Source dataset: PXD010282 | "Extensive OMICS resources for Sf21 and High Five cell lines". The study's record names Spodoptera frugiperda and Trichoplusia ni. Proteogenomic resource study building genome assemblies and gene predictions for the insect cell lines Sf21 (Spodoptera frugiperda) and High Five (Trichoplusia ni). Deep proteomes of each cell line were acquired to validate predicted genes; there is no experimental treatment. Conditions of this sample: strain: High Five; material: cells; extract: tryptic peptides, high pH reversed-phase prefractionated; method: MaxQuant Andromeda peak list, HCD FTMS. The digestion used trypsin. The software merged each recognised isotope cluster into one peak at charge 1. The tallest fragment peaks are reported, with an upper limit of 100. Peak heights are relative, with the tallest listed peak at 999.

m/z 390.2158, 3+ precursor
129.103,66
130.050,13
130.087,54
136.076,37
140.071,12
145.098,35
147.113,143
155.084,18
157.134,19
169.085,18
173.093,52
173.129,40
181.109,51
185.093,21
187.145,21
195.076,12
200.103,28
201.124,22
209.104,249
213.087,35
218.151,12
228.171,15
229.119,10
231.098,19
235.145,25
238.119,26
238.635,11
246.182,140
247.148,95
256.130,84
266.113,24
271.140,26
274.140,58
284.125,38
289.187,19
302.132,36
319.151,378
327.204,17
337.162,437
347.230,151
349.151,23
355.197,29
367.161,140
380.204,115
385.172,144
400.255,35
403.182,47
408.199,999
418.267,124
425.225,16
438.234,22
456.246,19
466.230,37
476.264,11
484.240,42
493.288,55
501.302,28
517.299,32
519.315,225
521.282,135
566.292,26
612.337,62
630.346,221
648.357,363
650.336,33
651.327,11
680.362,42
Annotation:
m/z 129.103: y1-H2O+
m/z 130.087: y1-NH3+
m/z 145.098: TA-CO internal
m/z 147.113: y1+
m/z 169.085: b3++
m/z 173.093: TA internal
m/z 181.109: a2+
m/z 200.103: AQ internal
m/z 201.124: y4-NH3++
m/z 209.104: b2+
m/z 213.087: ET-H2O internal
m/z 228.171: y2-H2O+
m/z 231.098: ET internal
m/z 246.182: y2+
m/z 256.130: TAT-H2O internal
m/z 271.140: AQA internal
m/z 274.140: TAT internal
m/z 319.151: b3-H2O+
m/z 337.162: b3+
m/z 347.230: y3+
m/z 380.204: a4+
m/z 400.255: y4-H2O+
m/z 403.182: ETAT internal
m/z 408.199: b4+
m/z 418.267: y4+
m/z 493.288: a5+
m/z 501.302: y5-H2O+
m/z 519.315: y5+
m/z 521.282: b5+
m/z 630.346: y6-H2O+
m/z 648.357: y6+
Peptide candidates:
#1 HAQAIETATVK, probability 0.99
Modified residues: none
Mass error: +0.7 ppm
Share of listed intensity explained: 79%
Bonds covered: 9 of 10
Protein: Dihydrolipoyllysine-residue succinyltransferase component of 2-oxoglutarate dehydrogenase complex, mitochondrial (LOC113492358, A0A7E5VBH2)
Neutral mass: 1167.626 Da
Residues the ladder does not order: H1-A2